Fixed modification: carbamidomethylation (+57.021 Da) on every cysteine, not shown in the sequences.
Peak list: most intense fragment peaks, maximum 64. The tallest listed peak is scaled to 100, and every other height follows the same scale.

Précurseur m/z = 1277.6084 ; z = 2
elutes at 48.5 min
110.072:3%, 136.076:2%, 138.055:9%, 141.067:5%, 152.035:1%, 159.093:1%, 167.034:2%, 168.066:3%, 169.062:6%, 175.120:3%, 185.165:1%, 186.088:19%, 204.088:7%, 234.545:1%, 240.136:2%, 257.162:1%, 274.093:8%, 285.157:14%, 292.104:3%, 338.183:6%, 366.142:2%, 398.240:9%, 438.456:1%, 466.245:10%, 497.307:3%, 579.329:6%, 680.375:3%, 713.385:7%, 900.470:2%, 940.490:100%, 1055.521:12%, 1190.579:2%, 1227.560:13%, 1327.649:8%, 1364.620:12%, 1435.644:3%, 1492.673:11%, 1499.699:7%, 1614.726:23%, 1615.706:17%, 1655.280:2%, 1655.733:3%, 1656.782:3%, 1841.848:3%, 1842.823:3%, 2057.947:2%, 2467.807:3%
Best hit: ANVIVTDWYGAHGDDPYTLQYR
Confidence in the match: 99%
Modifications: none
Chemical formula: C116H164N30O36
Monoisotopic mass: 2553.1925 Da
Source protein: Calcium-activated chloride channel regulator 2 (CLCA2, Q9UQC9)
Location: 109-130
Protein's organism: Homo sapiens
Precursor neutral mass: 2553.202 Da
Stretches of unproven order: A1-N2, T6-D7, G10-A11, G13-D14, P16-Y17
Explained peaks: y1 +R (175.120), y2 +Y (338.183), y3 +Q (466.245), y4 +L (579.329), y5 +T (680.375), y7 +PY (940.490), y8 +D (1055.521), y10 +GD (1227.560), y11 +H (1364.620), y13 +GA (1492.673), y14 +Y (1655.733), y15 +W (1841.848), b2 +AN (186.088), b3 +V (285.157), b4 +I (398.240), b5 +V (497.307), b7 +TD (713.385), b11 (1190.579), b12 +H (1327.649), b14 +GD (1499.699), b15 +D (1614.726), b2-NH3 (169.062), a3 (257.162), imm. H (110.072), imm. Y (136.076), imm. W (159.093)

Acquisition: The origin of the sample is Homo sapiens. Digestion was done with trypsin. Tandem mass spectra were obtained by HCD.